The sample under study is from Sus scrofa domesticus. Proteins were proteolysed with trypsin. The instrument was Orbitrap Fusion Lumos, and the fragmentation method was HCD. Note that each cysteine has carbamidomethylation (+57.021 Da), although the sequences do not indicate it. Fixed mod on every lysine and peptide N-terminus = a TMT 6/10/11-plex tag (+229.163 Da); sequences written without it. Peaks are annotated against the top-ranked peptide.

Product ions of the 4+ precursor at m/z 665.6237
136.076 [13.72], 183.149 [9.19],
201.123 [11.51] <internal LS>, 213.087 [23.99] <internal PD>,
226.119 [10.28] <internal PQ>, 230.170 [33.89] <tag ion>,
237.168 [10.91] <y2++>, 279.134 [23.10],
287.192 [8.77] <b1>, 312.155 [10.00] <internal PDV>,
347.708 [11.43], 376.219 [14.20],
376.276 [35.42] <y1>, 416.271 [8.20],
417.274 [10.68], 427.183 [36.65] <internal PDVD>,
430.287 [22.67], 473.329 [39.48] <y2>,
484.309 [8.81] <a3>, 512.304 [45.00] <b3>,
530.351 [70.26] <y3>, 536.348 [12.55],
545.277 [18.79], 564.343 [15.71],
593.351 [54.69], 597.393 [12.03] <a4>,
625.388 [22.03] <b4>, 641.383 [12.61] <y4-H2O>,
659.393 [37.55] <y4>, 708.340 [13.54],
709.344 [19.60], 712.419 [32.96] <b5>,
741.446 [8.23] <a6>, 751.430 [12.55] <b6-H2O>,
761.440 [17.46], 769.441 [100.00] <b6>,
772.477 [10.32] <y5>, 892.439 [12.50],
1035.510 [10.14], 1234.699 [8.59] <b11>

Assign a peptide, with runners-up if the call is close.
{"GPQLSGPPISAPDVDLNLEGPK": 0.99}

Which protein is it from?
AHNAK nucleoprotein (AHNAK, A0ABB5UP96), residues 5680 to 5701; the same sequence is also encoded elsewhere (other genes: 13).

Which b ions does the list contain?
b1, b3, b4, b5, b6 and b11.